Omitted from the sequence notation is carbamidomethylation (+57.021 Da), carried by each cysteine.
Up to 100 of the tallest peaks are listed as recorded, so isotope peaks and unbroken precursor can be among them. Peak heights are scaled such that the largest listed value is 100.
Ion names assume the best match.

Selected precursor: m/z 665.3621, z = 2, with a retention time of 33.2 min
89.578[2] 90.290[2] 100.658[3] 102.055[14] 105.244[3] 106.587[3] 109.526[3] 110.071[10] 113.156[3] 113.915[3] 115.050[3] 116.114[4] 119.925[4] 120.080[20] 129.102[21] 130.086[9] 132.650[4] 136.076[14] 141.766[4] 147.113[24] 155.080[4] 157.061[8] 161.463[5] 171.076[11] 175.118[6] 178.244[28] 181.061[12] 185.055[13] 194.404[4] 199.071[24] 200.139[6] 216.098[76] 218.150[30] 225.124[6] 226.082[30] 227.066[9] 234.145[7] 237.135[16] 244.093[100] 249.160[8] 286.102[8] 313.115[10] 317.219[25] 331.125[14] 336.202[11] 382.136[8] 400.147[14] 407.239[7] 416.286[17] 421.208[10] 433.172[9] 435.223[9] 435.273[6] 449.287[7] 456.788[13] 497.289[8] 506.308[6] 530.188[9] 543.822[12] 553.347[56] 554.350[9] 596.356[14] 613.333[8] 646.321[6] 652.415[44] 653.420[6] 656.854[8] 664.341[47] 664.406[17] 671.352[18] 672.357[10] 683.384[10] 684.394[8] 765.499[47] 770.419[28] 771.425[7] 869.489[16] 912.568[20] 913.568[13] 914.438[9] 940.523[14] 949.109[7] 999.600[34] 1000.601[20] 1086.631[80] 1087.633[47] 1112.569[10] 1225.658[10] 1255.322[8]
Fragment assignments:
147.113  y1
218.150  y2
317.219  y3
416.286  y4
553.347  y5
652.415  y6
765.499  y7
912.568  y8
456.788  y8 2+
999.600  y9
1086.631  y10
543.822  y10 2+
244.093  b2
331.125  b3
914.438  b8
1112.569  b10
129.102  y1-H2O
130.086  y1-NH3
200.139  y2-H2O
226.082  b2-H2O
227.066  b2-NH3
313.115  b3-H2O
400.147  b4-H2O
216.098  a2
656.854  precursor-NH3 2+
237.135  internal VH
336.202  internal VHV
407.239  internal HVVA
435.223  internal SSFL
435.273  internal VHVV
449.287  internal LVHV
497.289  internal FLVH
102.055  immonium E
110.071  immonium H
120.080  immonium F
554.350  y5 isotope
653.420  y6 isotope
913.568  y8 isotope
1000.601  y9 isotope
1087.633  y10 isotope
What it could be:
#1 NESSFLVHVVAK, probability 99%
Mods: none; Chemical formula: C60H96N16O18; Calculated monoisotopic mass: 1328.7089 Da; Explained intensity: 66%; Bonds covered: 10 of 11

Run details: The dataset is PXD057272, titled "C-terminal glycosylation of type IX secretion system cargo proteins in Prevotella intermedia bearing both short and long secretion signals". The sample was prepared from Prevotella intermedia ATCC 25611 = DSM 20706. Recorded for this sample: strain: ATCC 25611; medium: brain-heart infusion and tryptic soy broth with hemin, vitamin K and cysteine; time: 24 h growth. The digesting enzyme was trypsin. Mass spectrometer used: Orbitrap Fusion Lumos.